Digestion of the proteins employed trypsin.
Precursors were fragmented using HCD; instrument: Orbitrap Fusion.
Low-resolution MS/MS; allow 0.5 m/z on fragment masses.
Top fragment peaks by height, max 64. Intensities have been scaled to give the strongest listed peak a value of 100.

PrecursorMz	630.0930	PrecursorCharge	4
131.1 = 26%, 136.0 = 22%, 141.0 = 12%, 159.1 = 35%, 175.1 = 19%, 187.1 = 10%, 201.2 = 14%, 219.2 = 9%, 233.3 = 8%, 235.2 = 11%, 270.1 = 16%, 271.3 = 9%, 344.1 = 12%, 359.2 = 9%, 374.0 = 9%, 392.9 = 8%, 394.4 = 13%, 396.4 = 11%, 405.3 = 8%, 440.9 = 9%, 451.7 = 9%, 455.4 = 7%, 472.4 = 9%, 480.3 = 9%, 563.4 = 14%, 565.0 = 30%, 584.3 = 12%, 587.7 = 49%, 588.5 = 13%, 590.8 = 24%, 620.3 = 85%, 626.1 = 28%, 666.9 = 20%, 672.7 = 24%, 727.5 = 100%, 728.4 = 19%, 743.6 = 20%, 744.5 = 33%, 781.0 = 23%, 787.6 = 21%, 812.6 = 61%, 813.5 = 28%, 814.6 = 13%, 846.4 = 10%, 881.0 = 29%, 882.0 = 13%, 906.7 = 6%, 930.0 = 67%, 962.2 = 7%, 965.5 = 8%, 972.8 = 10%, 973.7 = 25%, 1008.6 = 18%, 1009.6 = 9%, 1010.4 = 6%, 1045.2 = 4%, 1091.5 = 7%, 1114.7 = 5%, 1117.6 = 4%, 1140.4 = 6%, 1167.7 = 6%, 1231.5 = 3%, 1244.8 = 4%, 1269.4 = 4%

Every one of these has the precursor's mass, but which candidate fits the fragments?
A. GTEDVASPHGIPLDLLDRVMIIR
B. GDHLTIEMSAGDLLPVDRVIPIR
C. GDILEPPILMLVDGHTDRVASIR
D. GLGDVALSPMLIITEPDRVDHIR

(A)
Matched b and y ions stand at 17 for A, 6 for B, 3 for C and 5 for D.

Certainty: 0.99
Identified fragments: 175.1 -> y1; 201.2 -> y3++; 787.6 -> y6; 394.4 -> y6++; 565.0 -> y9++; 727.5 -> y12++; 812.6 -> y14++; 881.0 -> y15++; 587.7 -> y15+++; 930.0 -> y16++; 620.3 -> y16+++; 1008.6 -> y18++; 159.1 -> b2; 141.0 -> b2-H2O; 131.1 -> a2; 270.1 -> b3-H2O or y2-H2O; 744.5 -> y20+++ or b21+++